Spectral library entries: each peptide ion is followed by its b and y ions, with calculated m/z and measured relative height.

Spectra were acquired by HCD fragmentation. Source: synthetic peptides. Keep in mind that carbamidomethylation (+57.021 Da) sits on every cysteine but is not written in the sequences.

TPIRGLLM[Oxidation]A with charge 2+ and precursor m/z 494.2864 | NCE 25
    199.108|10.0 (b2+)
    237.090|70.0 (y2+)
    312.192|3.0 (b3+)
    319.703|3.0 (b6++)
    350.174|20.0 (y3+)
    376.245|26.0 (b7++)
    395.236|2.0 (y7++)
    443.763|64.0 (y8++)
    449.763|100.0 (b8++)
    463.258|2.0 (y4+)
    468.293|11.0 (b4+)
    520.280|3.0 (y5+)
    525.314|2.0 (b5+)
    638.398|26.0 (b6+)
    676.381|10.0 (y6+)
    751.482|83.0 (b7+)
    789.465|15.0 (y7+)
    886.518|6.0 (y8+)
    898.518|4.0 (b8+)

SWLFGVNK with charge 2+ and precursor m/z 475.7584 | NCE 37
    147.113|10.0 (y1+)
    261.156|100.0 (y2+)
    274.119|95.0 (b2+)
    360.224|12.0 (y3+)
    387.203|3.0 (b3+)
    417.246|44.0 (y4+)
    564.314|43.0 (y5+)
    677.398|35.0 (y6+)

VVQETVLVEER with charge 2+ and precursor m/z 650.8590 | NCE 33
    175.119|20.0 (y1+)
    199.144|43.0 (b2+)
    304.162|25.0 (y2+)
    327.203|27.0 (b3+)
    372.716|2.0 (y6++)
    433.204|39.0 (y3+)
    456.245|9.0 (b4+)
    532.273|55.0 (y4+)
    551.791|4.0 (y9++)
    557.293|7.0 (b5+)
    645.357|100.0 (y5+)
    656.361|3.0 (b6+)
    744.425|51.0 (y6+)
    769.445|1.0 (b7+)
    845.473|81.0 (y7+)
    974.515|89.0 (y8+)
    1102.574|78.0 (y9+)
    1201.642|5.0 (y10+)

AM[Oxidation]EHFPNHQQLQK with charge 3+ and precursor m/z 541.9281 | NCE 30
    147.113|90.0 (y1+)
    219.080|40.0 (b2+)
    275.171|30.0 (y2+)
    388.255|25.0 (y3+)
    391.219|10.0 (y6++)
    448.241|10.0 (y7++)
    485.181|15.0 (b4+)
    490.706|15.0 (b8++)
    496.767|35.0 (y8++)
    516.314|25.0 (y4+)
    554.735|30.0 (b9++)
    570.301|35.0 (y9++)
    618.764|100.0 (b10++)
    632.250|45.0 (b5+)
    638.831|45.0 (y10++)
    644.373|40.0 (y5+)
    675.306|60.0 (b11++)
    703.352|45.0 (y11++)
    739.336|20.0 (b12++)
    781.432|10.0 (y6+)
    843.345|30.0 (b7+)
    992.527|50.0 (y8+)

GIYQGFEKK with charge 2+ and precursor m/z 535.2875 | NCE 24
    147.113|10.0 (y1+)
    171.113|17.0 (b2+)
    275.208|19.0 (y2+)
    334.176|10.0 (b3+)
    368.703|2.0 (y6++)
    404.250|3.0 (y3+)
    450.235|100.0 (y7++)
    462.235|3.0 (b4+)
    506.777|7.0 (y8++)
    519.256|1.0 (b5+)
    551.319|4.0 (y4+)
    608.340|35.0 (y5+)
    666.325|2.0 (b6+)
    736.399|20.0 (y6+)
    795.367|6.0 (b7+)
    899.462|40.0 (y7+)
    923.462|2.0 (b8+)

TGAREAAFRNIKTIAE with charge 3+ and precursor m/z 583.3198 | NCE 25
    148.060|50.7 (y1+)
    219.098|100.0 (y2+)
    332.182|8.5 (y3+)
    433.229|7.0 (y4+)
    480.754|8.5 (b9++)
    515.257|8.5 (b5+)
    537.776|9.9 (b10++)
    561.324|5.6 (y5+)
    586.294|2.8 (b6+)
    594.318|45.1 (b11++)
    617.351|12.7 (y11++)
    657.331|1.4 (b7+)
    658.365|84.5 (b12++)
    681.872|2.8 (y12++)
    708.889|33.8 (b13++)
    765.431|80.3 (b14++)
    800.950|31.0 (b15++)